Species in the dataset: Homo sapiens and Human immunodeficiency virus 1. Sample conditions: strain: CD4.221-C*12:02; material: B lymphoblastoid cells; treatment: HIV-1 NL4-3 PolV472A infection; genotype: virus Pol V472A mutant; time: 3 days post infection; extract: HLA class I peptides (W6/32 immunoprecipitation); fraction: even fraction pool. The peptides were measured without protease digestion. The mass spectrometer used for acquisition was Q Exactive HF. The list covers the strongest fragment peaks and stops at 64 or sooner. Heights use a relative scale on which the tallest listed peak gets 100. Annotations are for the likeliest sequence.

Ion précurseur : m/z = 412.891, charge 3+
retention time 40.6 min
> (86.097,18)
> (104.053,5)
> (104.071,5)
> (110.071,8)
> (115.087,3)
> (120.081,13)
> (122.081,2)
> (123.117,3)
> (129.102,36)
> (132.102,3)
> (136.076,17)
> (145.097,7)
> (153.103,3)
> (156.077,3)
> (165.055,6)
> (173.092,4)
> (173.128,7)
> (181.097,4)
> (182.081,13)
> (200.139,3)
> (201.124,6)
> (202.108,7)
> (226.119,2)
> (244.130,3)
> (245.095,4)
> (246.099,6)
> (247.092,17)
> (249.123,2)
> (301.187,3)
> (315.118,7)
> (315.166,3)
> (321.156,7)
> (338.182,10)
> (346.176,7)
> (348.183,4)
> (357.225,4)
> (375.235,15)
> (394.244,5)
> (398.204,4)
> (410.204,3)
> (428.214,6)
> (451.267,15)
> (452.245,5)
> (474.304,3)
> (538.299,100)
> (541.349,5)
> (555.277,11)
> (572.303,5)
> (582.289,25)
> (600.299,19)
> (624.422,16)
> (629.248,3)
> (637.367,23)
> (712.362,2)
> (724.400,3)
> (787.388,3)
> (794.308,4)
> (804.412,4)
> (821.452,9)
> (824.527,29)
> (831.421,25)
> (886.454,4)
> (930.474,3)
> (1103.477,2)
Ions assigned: 86.097 (immonium L/I), 136.076 (immonium Y), 145.097 (a2), 173.092 (b2), 173.128 (int(SI-CO)), 182.081 (y1), 200.139 (int(AK)), 201.124 (int(SI)), 244.130 (int(KD)), 301.187 (b3), 315.166 (int(AKD)), 321.156 (y2-NH3), 338.182 (y2), 357.225 (int(SIR)), 398.204 (b4-H2O), 428.214 (int(KDPS)), 451.267 (y3), 538.299 (y4), 572.303 (a6), 582.289 (b6-H2O), 600.299 (b6), 637.367 (y5), 724.400 (y6), 821.452 (y7)
Best match: TAKDPSVSIRY (confidence 0.99)
Elemental formula: C54H89N15O18 | Cleavages seen: 9 of 10 | Protein: Biorientation of chromosomes in cell division protein 1-like 1 (BOD1L1, Q8NFC6) | Protein positions: 2515-2525